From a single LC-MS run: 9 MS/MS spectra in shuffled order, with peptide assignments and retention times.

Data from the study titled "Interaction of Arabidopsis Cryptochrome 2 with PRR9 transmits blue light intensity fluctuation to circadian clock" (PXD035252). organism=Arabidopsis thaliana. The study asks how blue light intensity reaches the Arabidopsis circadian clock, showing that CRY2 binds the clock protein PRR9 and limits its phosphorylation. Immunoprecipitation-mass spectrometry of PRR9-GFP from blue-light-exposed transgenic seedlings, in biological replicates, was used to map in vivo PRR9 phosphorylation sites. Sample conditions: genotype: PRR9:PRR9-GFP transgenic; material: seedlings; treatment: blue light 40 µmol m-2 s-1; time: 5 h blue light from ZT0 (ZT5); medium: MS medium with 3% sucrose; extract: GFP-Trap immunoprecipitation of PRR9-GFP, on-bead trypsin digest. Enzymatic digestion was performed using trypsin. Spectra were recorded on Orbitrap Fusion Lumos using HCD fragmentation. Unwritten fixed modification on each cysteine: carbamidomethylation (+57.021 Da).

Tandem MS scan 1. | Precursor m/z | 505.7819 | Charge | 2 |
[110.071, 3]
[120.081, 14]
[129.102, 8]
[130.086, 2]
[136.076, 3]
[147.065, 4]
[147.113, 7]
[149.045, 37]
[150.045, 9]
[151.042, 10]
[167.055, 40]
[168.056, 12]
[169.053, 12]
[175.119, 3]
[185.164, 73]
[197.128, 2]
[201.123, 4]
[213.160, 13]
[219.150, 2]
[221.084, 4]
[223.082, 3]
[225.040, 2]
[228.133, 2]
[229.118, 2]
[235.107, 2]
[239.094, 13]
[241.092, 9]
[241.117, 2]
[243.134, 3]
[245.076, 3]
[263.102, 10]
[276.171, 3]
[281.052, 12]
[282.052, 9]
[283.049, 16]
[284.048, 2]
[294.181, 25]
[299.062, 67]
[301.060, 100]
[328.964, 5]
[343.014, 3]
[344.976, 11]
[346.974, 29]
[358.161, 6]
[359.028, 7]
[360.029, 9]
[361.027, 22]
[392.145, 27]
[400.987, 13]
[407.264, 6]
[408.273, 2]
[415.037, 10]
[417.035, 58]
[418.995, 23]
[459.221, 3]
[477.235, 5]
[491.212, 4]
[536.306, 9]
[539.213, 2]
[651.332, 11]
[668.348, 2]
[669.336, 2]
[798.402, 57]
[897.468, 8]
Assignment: LVFDEIFK
Estimated probability: 99%
Fragment matches:
185.164 → a2+
798.402 → y6+
392.145 → internal-FDE
294.181 → y2+
120.081 → immonium F
213.160 → b2+
651.332 → y5+
536.306 → y4+
129.102 → y1-H2O+
897.468 → y7+
147.113 → y1+
407.264 → y3+
358.161 → internal-DEI
491.212 → internal-VFDE
276.171 → y2-H2O+
130.086 → y1-NH3+
RT (min): 88.7

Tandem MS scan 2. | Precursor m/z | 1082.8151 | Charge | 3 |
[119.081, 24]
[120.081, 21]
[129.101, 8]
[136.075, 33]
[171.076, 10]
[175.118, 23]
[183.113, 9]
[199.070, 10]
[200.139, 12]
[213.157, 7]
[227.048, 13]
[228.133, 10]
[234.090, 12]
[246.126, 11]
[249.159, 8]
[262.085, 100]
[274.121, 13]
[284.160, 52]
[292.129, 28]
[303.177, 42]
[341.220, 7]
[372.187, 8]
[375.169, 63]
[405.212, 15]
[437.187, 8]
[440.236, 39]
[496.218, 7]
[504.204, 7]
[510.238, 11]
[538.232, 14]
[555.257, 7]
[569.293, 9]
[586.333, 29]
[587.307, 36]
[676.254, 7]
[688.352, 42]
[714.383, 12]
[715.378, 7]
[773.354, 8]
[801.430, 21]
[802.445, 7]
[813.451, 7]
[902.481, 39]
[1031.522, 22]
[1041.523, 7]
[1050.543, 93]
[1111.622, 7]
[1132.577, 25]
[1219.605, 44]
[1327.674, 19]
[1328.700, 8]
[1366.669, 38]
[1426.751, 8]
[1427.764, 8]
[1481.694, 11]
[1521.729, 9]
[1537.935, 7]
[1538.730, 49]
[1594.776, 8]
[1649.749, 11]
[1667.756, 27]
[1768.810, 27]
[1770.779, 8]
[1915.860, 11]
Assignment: TCLYQVSYGDGSFTEGDFSTETLTFHGAR
Estimated probability: 99%
Fragment matches:
262.085 → b2+
375.169 → b3+
1538.730 → y14+
1219.605 → y11+
303.177 → y3+
688.352 → y6+
902.481 → y8+
440.236 → y4+
1366.669 → y12+
587.307 → y5+
136.075 → immonium Y
292.129 → internal-YQ
1768.810 → y16+
1667.756 → y15+
1132.577 → y10+
175.118 → y1+
1031.522 → y9+
120.081 → immonium F
801.430 → y7+
405.212 → internal-LYQ
538.232 → b4+
274.121 → internal-CL
234.090 → a2+
200.139 → internal-QV-CO
1481.694 → y13+
510.238 → a4+
1649.749 → y15-H2O+
1915.860 → y17+
246.126 → internal-CL-CO
228.133 → internal-QV
437.187 → internal-CLY
RT (min): 85.3

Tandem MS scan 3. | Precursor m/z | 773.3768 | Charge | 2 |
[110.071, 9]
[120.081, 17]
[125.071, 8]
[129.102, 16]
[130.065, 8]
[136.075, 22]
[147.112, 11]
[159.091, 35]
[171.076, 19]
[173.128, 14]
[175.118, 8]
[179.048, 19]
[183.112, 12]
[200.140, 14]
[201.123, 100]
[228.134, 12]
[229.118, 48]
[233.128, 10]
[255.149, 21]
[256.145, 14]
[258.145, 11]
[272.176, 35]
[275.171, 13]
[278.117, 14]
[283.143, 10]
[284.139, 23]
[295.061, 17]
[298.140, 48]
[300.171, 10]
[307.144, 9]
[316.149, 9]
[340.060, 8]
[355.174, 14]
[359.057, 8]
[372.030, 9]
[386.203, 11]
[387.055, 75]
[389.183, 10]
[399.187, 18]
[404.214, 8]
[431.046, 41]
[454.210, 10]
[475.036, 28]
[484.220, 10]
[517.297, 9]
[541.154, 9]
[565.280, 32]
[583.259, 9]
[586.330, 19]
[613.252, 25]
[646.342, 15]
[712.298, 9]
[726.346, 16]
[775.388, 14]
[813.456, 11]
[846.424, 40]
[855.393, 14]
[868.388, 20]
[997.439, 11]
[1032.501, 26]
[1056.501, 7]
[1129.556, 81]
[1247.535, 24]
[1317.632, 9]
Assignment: DLSTPWAEEIEQK
Estimated probability: 99%
Fragment matches:
201.123 → a2+
1129.556 → y9+
229.118 → b2+
298.140 → b3-H2O+
846.424 → y7+
159.091 → immonium W
565.280 → y9++
1032.501 → y8+
284.139 → internal-PW
399.187 → b4-H2O+
129.102 → y1-H2O+
726.346 → internal-PWAEEI
646.342 → y5+
355.174 → internal-PWA
256.145 → internal-PW-CO
775.388 → y6+
275.171 → y2+
258.145 → y2-NH3+
147.112 → y1+
386.203 → y3-H2O+
484.220 → internal-PWAE
517.297 → y4+
1317.632 → y11+
316.149 → b3+
404.214 → y3+
Looks chimeric with: WLSYEGVEEFCK, charge 2, m/z 773.85; its peaks: b2+ 300.171, y2+ 307.144, y3+ 454.210, y4+ 583.259, y5+ 712.298, y7+ 868.388
RT (min): 82.7

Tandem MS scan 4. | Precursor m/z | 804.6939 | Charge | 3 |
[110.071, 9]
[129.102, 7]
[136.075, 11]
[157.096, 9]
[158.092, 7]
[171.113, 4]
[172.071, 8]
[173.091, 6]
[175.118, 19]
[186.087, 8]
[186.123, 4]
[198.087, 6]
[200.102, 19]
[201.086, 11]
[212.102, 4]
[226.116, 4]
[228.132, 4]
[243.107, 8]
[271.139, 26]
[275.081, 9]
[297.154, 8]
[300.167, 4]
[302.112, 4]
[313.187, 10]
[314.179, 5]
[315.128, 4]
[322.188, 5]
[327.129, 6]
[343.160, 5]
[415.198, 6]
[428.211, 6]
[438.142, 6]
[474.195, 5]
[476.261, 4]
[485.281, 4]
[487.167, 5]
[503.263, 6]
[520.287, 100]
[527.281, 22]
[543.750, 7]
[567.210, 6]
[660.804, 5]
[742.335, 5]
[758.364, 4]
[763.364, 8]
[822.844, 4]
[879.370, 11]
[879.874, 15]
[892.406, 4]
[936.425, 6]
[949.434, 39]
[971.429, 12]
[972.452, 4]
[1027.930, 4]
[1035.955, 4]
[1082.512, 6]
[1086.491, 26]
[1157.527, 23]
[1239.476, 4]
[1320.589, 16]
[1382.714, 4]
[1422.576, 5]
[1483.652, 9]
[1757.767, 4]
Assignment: VGNAEALNCYYAHGEQDPTFR
Estimated probability: 99%
Fragment matches:
520.287 → y4+
949.434 → y8+
1086.491 → y9+
271.139 → b3+
1157.527 → y10+
175.118 → y1+
1320.589 → y11+
879.874 → y14++ 13C
971.429 → y16++
201.086 → internal-AE
136.075 → immonium Y
879.370 → y14++
157.096 → b2+
1483.652 → y12+
110.071 → immonium H
275.081 → internal-NC
763.364 → y6+
243.107 → internal-GNA
172.071 → internal-GN
186.087 → internal-NA
158.092 → y1-NH3+
543.750 → y9++
129.102 → a2+
428.211 → internal-EALN
438.142 → internal-NCY
503.263 → y4-NH3+
173.091 → internal-AE-CO
742.335 → y12++
660.804 → y11++
322.188 → y2+
228.132 → internal-LN
892.406 → y7+
1035.955 → y17++
315.128 → internal-NAE
RT (min): 65.5

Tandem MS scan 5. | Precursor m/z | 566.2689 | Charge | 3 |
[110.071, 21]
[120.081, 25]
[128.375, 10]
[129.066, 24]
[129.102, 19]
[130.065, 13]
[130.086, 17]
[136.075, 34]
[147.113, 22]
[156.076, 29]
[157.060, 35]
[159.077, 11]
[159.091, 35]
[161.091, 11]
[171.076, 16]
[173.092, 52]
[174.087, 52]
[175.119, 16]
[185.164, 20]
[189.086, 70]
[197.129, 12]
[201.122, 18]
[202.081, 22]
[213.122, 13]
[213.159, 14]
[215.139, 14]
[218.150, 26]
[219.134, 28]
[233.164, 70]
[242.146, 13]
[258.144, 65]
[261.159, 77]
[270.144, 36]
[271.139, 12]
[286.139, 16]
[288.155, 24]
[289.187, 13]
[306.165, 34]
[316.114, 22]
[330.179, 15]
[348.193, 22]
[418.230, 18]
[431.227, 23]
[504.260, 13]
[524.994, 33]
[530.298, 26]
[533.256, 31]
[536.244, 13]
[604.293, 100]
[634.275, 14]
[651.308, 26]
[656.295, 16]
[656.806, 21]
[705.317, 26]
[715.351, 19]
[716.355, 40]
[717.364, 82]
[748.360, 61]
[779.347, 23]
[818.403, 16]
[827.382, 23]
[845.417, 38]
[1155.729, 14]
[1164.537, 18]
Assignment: NSPPHGFNELADEAAK
Estimated probability: 99%
Fragment matches:
604.293 → y6+
717.364 → y7+
748.360 → y14++
174.087 → a2+
651.308 → y12++
218.150 → y2+
120.081 → immonium F
202.081 → b2+
316.114 → internal-ADE
147.113 → y1+
110.071 → immonium H
129.102 → y1-H2O+
201.122 → y2-NH3+
418.230 → y4+
1164.537 → b11+
130.086 → y1-NH3+
289.187 → y3+
271.139 → a3+
RT (min): 53.8

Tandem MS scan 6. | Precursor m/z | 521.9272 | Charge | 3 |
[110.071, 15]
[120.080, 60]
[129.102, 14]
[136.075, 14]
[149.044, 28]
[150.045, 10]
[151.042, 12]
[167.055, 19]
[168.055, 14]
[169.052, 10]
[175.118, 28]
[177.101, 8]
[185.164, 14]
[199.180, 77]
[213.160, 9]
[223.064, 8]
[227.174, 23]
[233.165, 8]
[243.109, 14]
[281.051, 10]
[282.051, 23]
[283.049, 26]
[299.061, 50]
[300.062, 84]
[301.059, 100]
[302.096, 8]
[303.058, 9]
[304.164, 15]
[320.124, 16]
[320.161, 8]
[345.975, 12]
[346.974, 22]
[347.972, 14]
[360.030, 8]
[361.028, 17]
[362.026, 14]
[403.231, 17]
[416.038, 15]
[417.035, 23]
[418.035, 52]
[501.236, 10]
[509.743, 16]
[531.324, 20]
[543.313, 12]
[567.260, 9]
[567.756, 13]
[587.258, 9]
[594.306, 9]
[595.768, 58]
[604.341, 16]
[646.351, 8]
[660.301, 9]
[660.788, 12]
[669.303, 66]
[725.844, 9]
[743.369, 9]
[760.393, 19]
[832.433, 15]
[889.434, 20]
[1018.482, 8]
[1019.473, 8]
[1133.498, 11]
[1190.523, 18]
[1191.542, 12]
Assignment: LLFGDEENDKVER
Estimated probability: 99%
Fragment matches:
199.180 → a2+
669.303 → y11++
120.080 → immonium F
595.768 → y10++
175.118 → y1+
227.174 → b2+
531.324 → y4+
889.434 → y7+
760.393 → y6+
1190.523 → y10+
403.231 → y3+
509.743 → y8++
320.124 → internal-FGD
304.164 → y2+
567.756 → y9++ 13C
660.788 → y11-NH3++
1133.498 → y9+
501.236 → y8-NH3++
743.369 → y6-NH3+
567.260 → y9++
660.301 → y11-H2O++
725.844 → y12++
587.258 → y10-NH3++
646.351 → y5+
302.096 → internal-GDE
1018.482 → y8+
RT (min): 56.8

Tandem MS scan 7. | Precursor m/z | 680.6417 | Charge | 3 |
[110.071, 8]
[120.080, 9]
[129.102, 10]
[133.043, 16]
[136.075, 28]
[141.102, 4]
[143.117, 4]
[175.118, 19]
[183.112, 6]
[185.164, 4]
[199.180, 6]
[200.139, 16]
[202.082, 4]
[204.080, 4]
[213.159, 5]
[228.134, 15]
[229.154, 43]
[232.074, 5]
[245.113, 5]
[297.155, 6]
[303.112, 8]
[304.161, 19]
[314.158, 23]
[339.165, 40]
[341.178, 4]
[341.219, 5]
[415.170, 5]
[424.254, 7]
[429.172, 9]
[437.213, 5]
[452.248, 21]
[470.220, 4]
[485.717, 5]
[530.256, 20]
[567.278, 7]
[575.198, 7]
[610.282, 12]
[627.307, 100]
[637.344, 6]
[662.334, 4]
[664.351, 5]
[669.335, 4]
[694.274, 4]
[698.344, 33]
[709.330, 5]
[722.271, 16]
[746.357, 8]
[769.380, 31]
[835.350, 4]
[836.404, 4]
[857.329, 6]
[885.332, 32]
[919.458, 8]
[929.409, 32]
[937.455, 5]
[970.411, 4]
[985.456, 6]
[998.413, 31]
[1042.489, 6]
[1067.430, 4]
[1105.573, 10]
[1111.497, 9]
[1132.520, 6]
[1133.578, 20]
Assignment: NYHCFYLLCAAPPEER
Estimated probability: 99%
Fragment matches:
627.307 → y5+
698.344 → y6+
885.332 → b6+
929.409 → y8+
769.380 → y7+
998.413 → b7+
136.075 → immonium Y
314.158 → y5++
530.256 → y4+
304.161 → y2+
175.118 → y1+
133.043 → immonium C(cam)
722.271 → b5+
610.282 → y5-NH3+
1111.497 → b8+
120.080 → immonium F
110.071 → immonium H
303.112 → internal-CAA
575.198 → b4+
1042.489 → y9+
415.170 → b3+
232.074 → internal-CA
694.274 → a5+
204.080 → internal-CA-CO
RT (min): 80.4

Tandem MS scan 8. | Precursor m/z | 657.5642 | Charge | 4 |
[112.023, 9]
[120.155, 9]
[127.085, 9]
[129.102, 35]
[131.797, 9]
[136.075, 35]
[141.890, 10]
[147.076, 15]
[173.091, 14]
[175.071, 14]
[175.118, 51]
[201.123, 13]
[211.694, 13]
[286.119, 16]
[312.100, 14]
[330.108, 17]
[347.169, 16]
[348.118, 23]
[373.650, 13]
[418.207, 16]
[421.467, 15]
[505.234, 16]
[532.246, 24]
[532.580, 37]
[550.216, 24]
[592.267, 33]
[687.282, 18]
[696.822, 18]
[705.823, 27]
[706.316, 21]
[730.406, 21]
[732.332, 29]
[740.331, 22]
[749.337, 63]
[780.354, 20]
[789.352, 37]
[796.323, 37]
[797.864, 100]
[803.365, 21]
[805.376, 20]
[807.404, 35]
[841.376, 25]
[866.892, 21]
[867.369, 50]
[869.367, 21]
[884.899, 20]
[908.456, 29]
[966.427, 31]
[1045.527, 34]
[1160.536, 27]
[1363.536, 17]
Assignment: KKVESSAESSPSSYDHTNGNFLSR
Estimated probability: 99%
Fragment matches:
797.864 → y14++
749.337 → y13++
175.118 → y1+
789.352 → b22+++
532.580 → y14+++ 13C
129.102 → b2++
807.404 → y7+
136.075 → immonium Y
1045.527 → y9+
908.456 → y8+
705.823 → y12++
1160.536 → y10+
841.376 → y15++
532.246 → y14+++
550.216 → internal-PSSYD
740.331 → y13-H2O++
730.406 → b7+
884.899 → y16++
696.822 → y12-H2O++
147.076 → internal-SS-CO
175.071 → internal-SS
201.123 → internal-LS
RT (min): 41.3

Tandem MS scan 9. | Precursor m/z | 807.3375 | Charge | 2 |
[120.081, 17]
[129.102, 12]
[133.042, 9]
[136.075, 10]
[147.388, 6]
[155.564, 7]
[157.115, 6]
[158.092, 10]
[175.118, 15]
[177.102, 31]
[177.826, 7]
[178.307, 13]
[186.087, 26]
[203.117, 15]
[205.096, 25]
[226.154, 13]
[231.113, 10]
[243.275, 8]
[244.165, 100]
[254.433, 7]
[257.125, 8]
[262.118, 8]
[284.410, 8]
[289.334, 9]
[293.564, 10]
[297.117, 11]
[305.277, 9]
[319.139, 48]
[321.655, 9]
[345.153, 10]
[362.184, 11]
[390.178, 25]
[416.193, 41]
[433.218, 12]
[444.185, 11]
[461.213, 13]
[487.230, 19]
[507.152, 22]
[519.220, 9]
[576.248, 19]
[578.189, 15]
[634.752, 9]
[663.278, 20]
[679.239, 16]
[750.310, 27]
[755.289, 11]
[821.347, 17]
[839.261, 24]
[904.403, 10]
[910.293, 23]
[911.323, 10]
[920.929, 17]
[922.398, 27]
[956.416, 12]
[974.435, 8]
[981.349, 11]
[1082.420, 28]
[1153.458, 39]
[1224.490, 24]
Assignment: GFNAAACTASSGCDPK
Estimated probability: 99%
Fragment matches:
244.165 → y2+
319.139 → b3+
1153.458 → y11+
177.102 → a2+
1082.420 → y10+
922.398 → y9+
750.310 → y7+
186.087 → internal-NA
205.096 → b2+
390.178 → b4+
1224.490 → y12+
663.278 → y6+
576.248 → y5+
120.081 → immonium F
821.347 → y8+
226.154 → y2-H2O+
461.213 → b5+
129.102 → y1-H2O+
433.218 → a5+
444.185 → b5-NH3+
362.184 → a4+
158.092 → internal-NA-CO
519.220 → y4+
133.042 → immonium C(cam)
257.125 → internal-NAA
262.118 → internal-FN
RT (min): 34.8